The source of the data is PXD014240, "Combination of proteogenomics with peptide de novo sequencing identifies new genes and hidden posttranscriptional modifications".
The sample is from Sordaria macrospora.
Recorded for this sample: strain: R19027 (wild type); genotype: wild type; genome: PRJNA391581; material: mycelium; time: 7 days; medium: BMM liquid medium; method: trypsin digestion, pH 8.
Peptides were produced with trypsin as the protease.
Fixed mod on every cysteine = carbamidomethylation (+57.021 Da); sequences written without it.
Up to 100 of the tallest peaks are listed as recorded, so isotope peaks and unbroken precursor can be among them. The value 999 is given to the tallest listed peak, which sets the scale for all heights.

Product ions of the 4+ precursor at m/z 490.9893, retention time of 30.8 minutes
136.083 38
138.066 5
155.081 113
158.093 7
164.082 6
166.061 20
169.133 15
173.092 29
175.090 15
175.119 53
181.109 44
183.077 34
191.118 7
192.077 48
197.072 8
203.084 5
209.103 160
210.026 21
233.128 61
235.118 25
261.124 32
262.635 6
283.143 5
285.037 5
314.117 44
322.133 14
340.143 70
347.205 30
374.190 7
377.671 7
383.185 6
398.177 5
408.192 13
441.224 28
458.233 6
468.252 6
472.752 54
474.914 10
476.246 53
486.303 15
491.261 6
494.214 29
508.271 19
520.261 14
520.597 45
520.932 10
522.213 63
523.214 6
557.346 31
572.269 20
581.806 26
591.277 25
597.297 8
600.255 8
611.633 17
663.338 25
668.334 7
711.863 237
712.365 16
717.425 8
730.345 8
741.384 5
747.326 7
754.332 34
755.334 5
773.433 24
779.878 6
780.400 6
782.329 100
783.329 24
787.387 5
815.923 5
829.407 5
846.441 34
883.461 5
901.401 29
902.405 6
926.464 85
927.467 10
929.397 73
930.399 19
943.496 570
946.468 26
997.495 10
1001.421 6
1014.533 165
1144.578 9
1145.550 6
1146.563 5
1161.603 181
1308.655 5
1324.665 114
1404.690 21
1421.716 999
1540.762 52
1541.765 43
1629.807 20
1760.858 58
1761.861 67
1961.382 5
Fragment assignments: y(1) +R (175.119), y(3) +AT (347.205), y(4) +E (476.246), y(5) +D (591.277), y(6)++ +R (374.190), y(7) +V (846.441), y(8) +P (943.496), y(9) +A (1014.533), y(10) +F (1161.603), y(11) +Y (1324.665), y(12) +P (1421.716), y(13)+++ +H (520.261), y(14) +A (1629.807), y(15) +M (1760.858), y(1)-NH3 (158.093), y(4)-H2O (458.233), y(6)-NH3 (730.345), y(8)-NH3 (926.464), y(10)-NH3 (1144.578), y(12)-NH3 (1404.690), y(13)-H2O (1540.762), b(2)-H2O (183.077), b(3)-H2O (314.117), b(5)-H2O (522.213), b(7)-H2O (782.329), b(8)-H2O (929.397), a(2) (173.092), internal-AM-CO (175.090), internal-AH-CO (181.109), internal-AM (203.084), internal-AH (209.103), internal-PY-CO (233.128), internal-HP (235.118), internal-PY (261.124), internal-MAH (340.143), internal-PYF (408.192), internal-PVRDE (597.297), internal-PVRDEA (668.334), b(5)-H2O M+1 (523.214), b(7)-H2O M+1 (783.329), y(8)-NH3 M+1 (927.467), b(8)-H2O M+1 (930.399), y(13)-H2O M+1 (1541.765), y(15) M+1 (1761.861)
First choice: EAMAHPYFAPVRDEATR
Match confidence: 0.99
Competing matches: -
Formula: C86H129N25O26S
Mass error: +1.0 ppm
Share of listed intensity explained: 75%
Protein match: Casein kinase II subunit alpha (SMACR_02854, A0A8S8ZX55)
Order taken from the database: E1-A2, A15-T16